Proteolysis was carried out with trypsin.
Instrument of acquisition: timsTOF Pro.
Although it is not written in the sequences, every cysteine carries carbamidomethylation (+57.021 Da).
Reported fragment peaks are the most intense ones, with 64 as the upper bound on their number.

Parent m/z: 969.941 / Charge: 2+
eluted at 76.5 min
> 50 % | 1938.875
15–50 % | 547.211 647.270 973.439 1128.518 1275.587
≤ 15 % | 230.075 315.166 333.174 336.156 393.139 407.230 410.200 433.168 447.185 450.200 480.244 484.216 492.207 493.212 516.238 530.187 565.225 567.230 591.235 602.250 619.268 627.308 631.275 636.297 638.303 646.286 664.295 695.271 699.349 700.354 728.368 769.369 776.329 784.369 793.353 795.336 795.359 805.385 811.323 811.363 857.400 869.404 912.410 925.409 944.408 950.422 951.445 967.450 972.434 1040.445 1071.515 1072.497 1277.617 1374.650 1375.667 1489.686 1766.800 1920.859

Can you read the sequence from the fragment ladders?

Since the precursor at m/z 969.941 has charge 2+, its neutral mass is 1937.867 Da.

y series from the C-terminal end, starting value H2O + H+ (19.018):
y 333.174: +314.156 = a gap that may be K + W, or Q + W (this step gives no order)
y 480.244: +147.070 = F
y 627.308: +147.064 = F
y 728.368: +101.060 = T
y 857.400: +129.032 = E
y 972.434: +115.034 = D
y 1071.515: +99.081 = V
y 1128.518: +57.003 = G
y 1275.587: +147.069 = F
y 1374.650: +99.063 = V
y 1489.686: +115.036 = D
y 1766.800: +277.114 = a gap that may be N + Y (this step gives no order)
The gap from the last y ion to the whole peptide (MH+) is 172.07, which corresponds to a gap that may be A + T (this step gives no order)

b series from the N-terminal end, starting value H+ (1.007):
b 336.156: +335.149 = unidentified residues
b 450.200: +114.044 = N
b 565.225: +115.025 = D
b 664.295: +99.070 = V
b 811.363: +147.068 = F
b 967.450: +156.087 = a gap that may be R, or G + V (this step gives no order)

Across the two ladders, b 336.156 to the complement of y 1766.800: 163.07 = Y

These steps get as far as (172.07 Da)YNDVFGVDETFF(314.156 Da), leaving the gaps open.

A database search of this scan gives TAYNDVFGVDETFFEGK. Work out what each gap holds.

172.07 = TA (calculated 172.085)
314.156 = EGK (calculated 314.159)
Its calculated mass is 1937.868 Da, and the precursor gives 1937.867.

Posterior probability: 99%
Assigned peaks: 230.075 [internal ND]; 315.166 [y3-H2O]; 333.174 [y3]; 336.156 [b3]; 393.139 [internal YND]; 433.168 [b4-NH3]; 450.200 [b4]; 480.244 [y4]; 492.207 [internal YNDV]; 547.211 [b5-H2O]; 565.225 [b5]; 627.308 [y5]; 636.297 [a6]; 638.303 [y11^2]; 646.286 [b6-H2O]; 647.270 [b6-NH3]; 664.295 [b6]; 728.368 [y6]; 793.353 [b7-H2O]; 811.363 [b7]; 857.400 [y7]; 950.422 [b9-NH3]; 967.450 [b9]; 972.434 [y8]; 1071.515 [y9]; 1128.518 [y10]; 1275.587 [y11]; 1374.650 [y12]; 1489.686 [y13]; 1766.800 [y15]; 1938.875 [precursor]